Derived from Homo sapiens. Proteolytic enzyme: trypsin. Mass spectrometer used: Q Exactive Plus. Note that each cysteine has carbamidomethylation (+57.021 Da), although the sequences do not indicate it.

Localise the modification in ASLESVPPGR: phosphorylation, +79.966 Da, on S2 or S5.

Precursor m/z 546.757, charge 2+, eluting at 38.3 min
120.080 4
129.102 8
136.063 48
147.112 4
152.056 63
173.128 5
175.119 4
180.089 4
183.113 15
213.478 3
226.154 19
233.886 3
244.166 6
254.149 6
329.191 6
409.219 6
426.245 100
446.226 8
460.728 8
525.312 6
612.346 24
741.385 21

The signal assigned to y6 at 612.346 and y7 at 741.385 is compatible with S2 and not with S5. The modification lies on S2, hence AS[Phospho]LESVPPGR.

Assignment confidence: confident
Marked peaks:
y1 175.12
y3 329.19
y4 426.25
y5 525.31
y6 612.35
y7 741.39
y4-NH3 409.22
b3-H3PO4 254.15